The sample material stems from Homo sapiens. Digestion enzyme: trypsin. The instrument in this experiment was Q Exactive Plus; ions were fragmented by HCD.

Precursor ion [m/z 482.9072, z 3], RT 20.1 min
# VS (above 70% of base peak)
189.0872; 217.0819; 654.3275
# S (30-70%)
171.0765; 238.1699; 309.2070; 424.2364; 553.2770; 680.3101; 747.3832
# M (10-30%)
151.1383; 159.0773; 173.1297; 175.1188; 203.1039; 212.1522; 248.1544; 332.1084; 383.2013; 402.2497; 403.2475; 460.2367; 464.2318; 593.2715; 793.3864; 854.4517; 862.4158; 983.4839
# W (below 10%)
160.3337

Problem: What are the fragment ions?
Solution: 151.14 [y1 +K[+4.0251]]; 238.17 [y2 +S]; 309.21 [y3 +A]; 424.24 [y4 +D]; 553.28 [y5 +E]; 654.33 [y6 +T]; 854.45 [y8 +SL]; 983.48 [y9 +E]; 217.08 [b2 +SE]; 332.11 [b3 +D]; 464.23 [b4 +K[+4.0251]]; 593.27 [b5 +E]; 680.31 [b6 +S]; 793.39 [b7 +L]; 189.09 [a2]; 159.08 [internal AS]; 248.15 [internal DK[+4.0251]]

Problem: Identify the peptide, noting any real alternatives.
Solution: SEDK[+4.0251]ESLTEDASK[+4.0251]
Conf.: near certain, 99%

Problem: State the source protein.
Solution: Fanconi anemia group D2 protein (FANCD2, Q9BXW9), residues 10 to 22.

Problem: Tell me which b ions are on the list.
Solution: b2, b3, b4, b5, b6 and b7.